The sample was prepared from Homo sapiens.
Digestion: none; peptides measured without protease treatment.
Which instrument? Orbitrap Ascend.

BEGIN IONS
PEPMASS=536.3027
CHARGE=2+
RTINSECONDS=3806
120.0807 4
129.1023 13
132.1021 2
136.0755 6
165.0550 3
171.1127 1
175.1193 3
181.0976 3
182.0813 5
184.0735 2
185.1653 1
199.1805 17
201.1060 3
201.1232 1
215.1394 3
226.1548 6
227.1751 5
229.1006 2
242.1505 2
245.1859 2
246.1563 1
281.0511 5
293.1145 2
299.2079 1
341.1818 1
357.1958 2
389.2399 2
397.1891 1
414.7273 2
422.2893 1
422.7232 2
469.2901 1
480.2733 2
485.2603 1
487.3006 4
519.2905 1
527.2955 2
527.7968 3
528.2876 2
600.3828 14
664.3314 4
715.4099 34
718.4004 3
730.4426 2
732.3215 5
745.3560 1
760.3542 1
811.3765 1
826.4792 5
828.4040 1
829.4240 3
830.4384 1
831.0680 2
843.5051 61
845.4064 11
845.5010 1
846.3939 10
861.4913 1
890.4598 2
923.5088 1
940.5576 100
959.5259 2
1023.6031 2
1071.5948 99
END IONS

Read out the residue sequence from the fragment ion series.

Precursor m/z 536.3027, charge 2+, neutral mass 1070.591 Da.

The y ions, taken from the C-terminus, build up from water plus a proton (19.018):
y1 175.1193: +156.1015 = R
y2 246.1563: +71.0370 = A
y4 487.3006: +241.1443 = a gap (could be L/I + Q, in either order)
y5 600.3828: +113.0822 = L/I
y6 715.4099: +115.0271 = D
y7 843.5051: +128.0952 = K
y8 940.5576: +97.0525 = P
Delta (MH+ - last y): 131.04 = M

Take a proton (1.007) as the start and read the b series from the N-terminus:
b2 229.1006: +228.0933 = a gap (could be D + L/I, or E + V, or M + P, or N + N, in either order)
b3 357.1958: +128.0952 = K

Partial sequence: MPKDL{241.1443}AR. I and L are not distinguished.

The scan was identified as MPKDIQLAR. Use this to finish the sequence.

QL weighs 241.143, for the gap of 241.1443.
Total: 1070.591 Da calculated, 1070.591 Da from the precursor.

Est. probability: 0.99
Peak assignments:
- 175.1193: y1
- 201.1060: a2
- 226.1548: internal PK
- 229.1006: b2
- 242.1505: internal IQ
- 246.1563: y2
- 341.1818: internal PKD
- 357.1958: b3
- 469.2901: y4-H2O
- 487.3006: y4
- 527.2955: prec-H2O^2
- 600.3828: y5
- 715.4099: y6
- 826.4792: y7-NH3
- 843.5051: y7
- 940.5576: y8
- 1071.5948: prec